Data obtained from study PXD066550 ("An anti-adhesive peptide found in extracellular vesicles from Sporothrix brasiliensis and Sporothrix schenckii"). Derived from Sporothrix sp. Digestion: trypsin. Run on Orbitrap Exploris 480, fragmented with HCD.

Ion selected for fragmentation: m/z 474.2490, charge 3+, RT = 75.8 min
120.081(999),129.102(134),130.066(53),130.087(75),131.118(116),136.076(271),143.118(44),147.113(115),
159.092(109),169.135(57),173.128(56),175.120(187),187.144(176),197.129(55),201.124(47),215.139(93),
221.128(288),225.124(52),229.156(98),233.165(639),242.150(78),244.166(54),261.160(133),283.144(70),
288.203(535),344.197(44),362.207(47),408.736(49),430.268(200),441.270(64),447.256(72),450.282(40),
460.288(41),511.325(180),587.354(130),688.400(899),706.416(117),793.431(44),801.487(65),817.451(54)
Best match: TFYFDVHPPLGK 60% / none of these 40%
Measured neutral mass: 1419.725 Da
Assignments:
  120.081 immonium F
  129.102 y1-H2O
  130.087 y1-NH3
  136.076 immonium Y
  147.113 y1
  221.128 a2
  511.325 y5